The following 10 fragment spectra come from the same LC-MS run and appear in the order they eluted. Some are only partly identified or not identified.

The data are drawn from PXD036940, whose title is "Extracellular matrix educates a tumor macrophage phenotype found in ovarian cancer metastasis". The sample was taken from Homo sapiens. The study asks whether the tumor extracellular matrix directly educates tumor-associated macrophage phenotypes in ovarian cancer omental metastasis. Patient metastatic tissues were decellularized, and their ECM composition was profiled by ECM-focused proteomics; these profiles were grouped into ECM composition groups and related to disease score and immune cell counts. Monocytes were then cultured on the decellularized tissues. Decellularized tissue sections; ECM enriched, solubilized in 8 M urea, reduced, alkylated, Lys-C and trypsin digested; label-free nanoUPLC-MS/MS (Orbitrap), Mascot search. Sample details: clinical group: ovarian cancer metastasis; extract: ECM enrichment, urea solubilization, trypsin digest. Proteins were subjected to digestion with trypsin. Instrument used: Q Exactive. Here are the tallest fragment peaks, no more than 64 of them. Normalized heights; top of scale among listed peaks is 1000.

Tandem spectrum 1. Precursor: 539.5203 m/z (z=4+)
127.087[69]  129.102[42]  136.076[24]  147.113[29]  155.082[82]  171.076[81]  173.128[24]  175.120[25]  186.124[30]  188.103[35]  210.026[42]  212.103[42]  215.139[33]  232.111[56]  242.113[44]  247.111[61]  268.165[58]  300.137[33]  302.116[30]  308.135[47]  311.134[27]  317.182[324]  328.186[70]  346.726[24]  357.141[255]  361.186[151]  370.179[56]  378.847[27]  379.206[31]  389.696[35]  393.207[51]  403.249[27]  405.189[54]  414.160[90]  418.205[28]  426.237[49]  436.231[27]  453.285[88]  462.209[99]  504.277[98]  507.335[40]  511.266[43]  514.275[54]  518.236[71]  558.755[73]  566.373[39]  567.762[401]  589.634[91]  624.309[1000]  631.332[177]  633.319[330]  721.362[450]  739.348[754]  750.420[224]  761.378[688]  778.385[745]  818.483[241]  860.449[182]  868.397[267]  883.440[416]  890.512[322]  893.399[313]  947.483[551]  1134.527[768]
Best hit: GPLGKP(ox)GLPGMP(ox)GADGPP(ox)GHP(ox)GK (very weak, 35%); else GPLGKPGLP(ox)GMP(ox)GADGPP(ox)GHP(ox)GK (very weak, 35%); else another sequence or form (very weak, 30%)
The peaks do not settle the modification site.
Fragment matches, assuming the first: y1 at 147.113, y3 at 317.182, y5 at 511.266, y6 at 624.309, y7 at 721.362, y7^2+ at 361.186, y8 at 778.385, y8^2+ at 389.696, y12 at 1134.527, y12^2+ at 567.762, y12^3+ at 378.847, b2 at 155.082, b3 at 268.165, b5 at 453.285, b10 at 890.512, y1-H2O at 129.102, y2-H2O at 186.124, y4-H2O at 436.231, y12-H2O^2+ at 558.755, a2 at 127.087, P(ox)G internal at 171.076, P(ox)GA internal at 242.113, GMP(ox) internal at 302.116, P(ox)GH internal at 308.135, P(ox)GAD internal at 357.141, PP(ox)GH internal at 405.189, P(ox)GADG internal at 414.160, PP(ox)GHP(ox) internal at 518.236

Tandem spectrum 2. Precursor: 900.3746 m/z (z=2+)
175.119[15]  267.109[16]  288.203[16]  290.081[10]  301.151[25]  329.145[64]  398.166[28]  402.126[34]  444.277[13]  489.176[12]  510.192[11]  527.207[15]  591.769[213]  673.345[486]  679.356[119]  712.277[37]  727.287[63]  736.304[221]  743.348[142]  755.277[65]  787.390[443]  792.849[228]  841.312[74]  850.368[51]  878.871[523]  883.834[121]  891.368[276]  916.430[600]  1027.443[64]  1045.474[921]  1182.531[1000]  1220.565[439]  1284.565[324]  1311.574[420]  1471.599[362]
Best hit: (carb)-GDLC(cam)EHEENPC(cam)QLR (moderate, 80%); else another sequence or form (very weak, 20%)
Fragment matches: y1 at 175.119, y2 at 288.203, y5 at 673.345, y6 at 787.390, y7 at 916.430, y8 at 1045.474, y9 at 1182.531, y9^2+ at 591.769, y10 at 1311.574, y11 at 1471.599, y11^2+ at 736.304, y12^2+ at 792.849, y13^2+ at 850.368, b3 at 329.145, b4 at 489.176, b6 at 755.277, a3 at 301.151, a6 at 727.287, precursor-H2O^2+ at 891.368, EH internal at 267.109, C(cam)E internal at 290.081, HEEN internal at 510.192

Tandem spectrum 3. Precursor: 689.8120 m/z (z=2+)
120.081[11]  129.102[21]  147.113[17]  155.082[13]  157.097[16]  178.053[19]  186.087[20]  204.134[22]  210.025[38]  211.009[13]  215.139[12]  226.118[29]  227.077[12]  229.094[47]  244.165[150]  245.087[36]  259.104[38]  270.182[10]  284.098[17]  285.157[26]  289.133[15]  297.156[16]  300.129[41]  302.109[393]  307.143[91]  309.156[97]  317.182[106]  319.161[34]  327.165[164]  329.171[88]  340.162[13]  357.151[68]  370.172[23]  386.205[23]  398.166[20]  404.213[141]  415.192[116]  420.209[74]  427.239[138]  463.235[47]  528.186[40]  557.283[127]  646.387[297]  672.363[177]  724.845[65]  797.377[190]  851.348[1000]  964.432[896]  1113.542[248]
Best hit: (carb)-SNGLIC(cam)GGNGVC(cam)K (strong, 90%)
Fragment matches: y1 at 147.113, y2 at 307.143, y4 at 463.235, y8 at 851.348, y9 at 964.432, b2 at 245.087, b3 at 302.109, b4 at 415.192, y1-H2O at 129.102, y2-H2O at 289.133, b2-H2O at 227.077, b3-H2O at 284.098, b4-NH3 at 398.166, GV internal at 157.097, GGN internal at 229.094, NGL internal at 285.157

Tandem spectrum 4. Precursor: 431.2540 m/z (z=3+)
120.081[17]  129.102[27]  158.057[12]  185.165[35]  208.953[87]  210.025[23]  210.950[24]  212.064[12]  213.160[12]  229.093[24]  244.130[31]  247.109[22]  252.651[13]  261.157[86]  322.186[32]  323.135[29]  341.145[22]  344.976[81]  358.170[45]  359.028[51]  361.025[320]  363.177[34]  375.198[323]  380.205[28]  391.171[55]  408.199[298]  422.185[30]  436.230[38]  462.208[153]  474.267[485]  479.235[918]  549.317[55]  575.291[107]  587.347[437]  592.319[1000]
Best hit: (carb)-NLHALILVNNK (strong, 85%); else another sequence or form (very weak, 15%)
Fragment matches: y2 at 261.157, y3 at 375.198, y4 at 474.267, y5 at 587.347, b1 at 158.057, b3 at 408.199, b4 at 479.235, b5 at 592.319, y1-H2O at 129.102, y2-NH3 at 244.130, y3-NH3 at 358.170, b3-NH3 at 391.171, b4-NH3 at 462.208, b5-NH3 at 575.291, a3 at 380.205, LV-CO internal at 185.165, LV internal at 213.160, NN internal at 229.093, LHA internal at 322.186

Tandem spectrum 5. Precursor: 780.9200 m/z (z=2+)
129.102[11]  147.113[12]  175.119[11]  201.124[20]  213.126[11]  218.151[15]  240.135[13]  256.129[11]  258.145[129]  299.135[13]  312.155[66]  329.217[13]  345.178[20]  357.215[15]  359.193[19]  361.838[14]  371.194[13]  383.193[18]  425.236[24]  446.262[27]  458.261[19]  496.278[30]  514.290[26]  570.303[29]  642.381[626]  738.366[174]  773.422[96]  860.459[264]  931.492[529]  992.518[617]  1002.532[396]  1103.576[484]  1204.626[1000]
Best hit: SGLVTTAASMPVDIAK (very strong, 99%)
Fragment matches: y1 at 147.113, y2 at 218.151, y4 at 446.262, y6 at 642.381, y7 at 773.422, y8 at 860.459, y9 at 931.492, y10 at 1002.532, y11 at 1103.576, y12 at 1204.626, b3 at 258.145, b4 at 357.215, b5 at 458.261, y1-H2O at 129.102, y2-NH3 at 201.124, b3-H2O at 240.135, a4 at 329.217, PVD internal at 312.155, TTAA internal at 345.178, PVDIA internal at 496.278

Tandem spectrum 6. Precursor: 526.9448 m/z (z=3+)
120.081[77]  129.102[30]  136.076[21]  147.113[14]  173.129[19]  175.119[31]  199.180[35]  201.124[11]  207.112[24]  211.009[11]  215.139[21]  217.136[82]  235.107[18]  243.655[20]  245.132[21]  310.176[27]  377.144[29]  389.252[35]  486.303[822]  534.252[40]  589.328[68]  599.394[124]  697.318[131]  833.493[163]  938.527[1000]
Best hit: MIEN(deam)GSLSFLPTLR (strong, 85%); else another sequence or form (very weak, 15%)
Fragment matches: y1 at 175.119, y3 at 389.252, y4 at 486.303, y4^2+ at 243.655, y5 at 599.394, y7 at 833.493, b2 at 245.132, a2 at 217.136, SL-CO internal at 173.129, SL internal at 201.124, SF-CO internal at 207.112, TL internal at 215.139, SF internal at 235.107, Imm-F at 120.081

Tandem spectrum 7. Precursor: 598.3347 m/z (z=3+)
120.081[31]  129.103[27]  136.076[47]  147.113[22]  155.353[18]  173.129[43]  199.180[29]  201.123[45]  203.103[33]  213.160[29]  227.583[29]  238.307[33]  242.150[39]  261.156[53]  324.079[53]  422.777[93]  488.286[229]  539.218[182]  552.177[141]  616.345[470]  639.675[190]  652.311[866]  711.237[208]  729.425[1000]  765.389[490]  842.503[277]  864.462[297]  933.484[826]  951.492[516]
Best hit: IN(deam)NTHALVSLLQNLNK (weak, 60%); else INN(deam)THALVSLLQNLNK (very weak, 35%)
The peaks do not settle the modification site.
Fragment matches, assuming the first: y1 at 147.113, y2 at 261.156, y4 at 488.286, y5 at 616.345, y6 at 729.425, y7 at 842.503, b6 at 652.311, b7 at 765.389, b8 at 864.462, b9 at 951.492, y1-H2O at 129.103, b9-H2O at 933.484, a2 at 201.123, LV internal at 213.160, LQ internal at 242.150

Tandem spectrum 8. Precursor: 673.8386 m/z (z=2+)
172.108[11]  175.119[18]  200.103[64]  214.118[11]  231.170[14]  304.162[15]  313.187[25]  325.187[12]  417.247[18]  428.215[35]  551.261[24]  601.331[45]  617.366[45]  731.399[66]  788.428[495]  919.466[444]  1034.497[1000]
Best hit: (carb)-GVIDMGNSLIER (strong, 85%); else another sequence or form (very weak, 15%)
Fragment matches: y1 at 175.119, y2 at 304.162, y3 at 417.247, y5 at 617.366, y6 at 731.399, y7 at 788.428, y8 at 919.466, y9 at 1034.497, b2 at 200.103, b3 at 313.187, b4 at 428.215, a2 at 172.108

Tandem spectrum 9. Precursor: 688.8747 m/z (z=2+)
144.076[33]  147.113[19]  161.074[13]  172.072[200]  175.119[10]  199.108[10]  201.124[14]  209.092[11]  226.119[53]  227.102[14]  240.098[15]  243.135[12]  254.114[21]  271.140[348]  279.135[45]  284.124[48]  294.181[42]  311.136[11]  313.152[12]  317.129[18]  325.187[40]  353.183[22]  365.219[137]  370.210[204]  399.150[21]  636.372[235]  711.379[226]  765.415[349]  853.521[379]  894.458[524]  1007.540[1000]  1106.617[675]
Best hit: (carb)-QVVLEEGTIAFK (moderate, 80%); else another sequence or form (very weak, 20%)
Fragment matches: y1 at 147.113, y2 at 294.181, y3 at 365.219, y6 at 636.372, y7 at 765.415, y8 at 894.458, y9 at 1007.540, y10 at 1106.617, b1 at 172.072, b2 at 271.140, b3 at 370.210, b2-NH3 at 254.114, b3-NH3 at 353.183, a1 at 144.076, LE internal at 243.135

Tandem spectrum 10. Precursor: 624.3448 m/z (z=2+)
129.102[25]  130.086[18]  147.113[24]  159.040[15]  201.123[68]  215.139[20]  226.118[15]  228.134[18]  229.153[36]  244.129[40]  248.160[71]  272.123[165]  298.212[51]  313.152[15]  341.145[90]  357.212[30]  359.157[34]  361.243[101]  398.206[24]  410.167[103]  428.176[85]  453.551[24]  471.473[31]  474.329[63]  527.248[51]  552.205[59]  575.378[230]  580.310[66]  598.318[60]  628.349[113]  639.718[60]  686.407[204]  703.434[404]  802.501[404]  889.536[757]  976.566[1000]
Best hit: (carb)-DLSSVQTLLTK (strong, 85%); else another sequence or form (very weak, 15%)
Fragment matches: y1 at 147.113, y2 at 248.160, y3 at 361.243, y4 at 474.329, y5 at 575.378, y6 at 703.434, y7 at 802.501, y8 at 889.536, y9 at 976.566, b1 at 159.040, b2 at 272.123, b3 at 359.157, y1-H2O at 129.102, y1-NH3 at 130.086, y6-NH3 at 686.407, b3-H2O at 341.145, b4-H2O at 428.176, b5-H2O at 527.248, a2 at 244.129, LS internal at 201.123, TL internal at 215.139, VQ internal at 228.134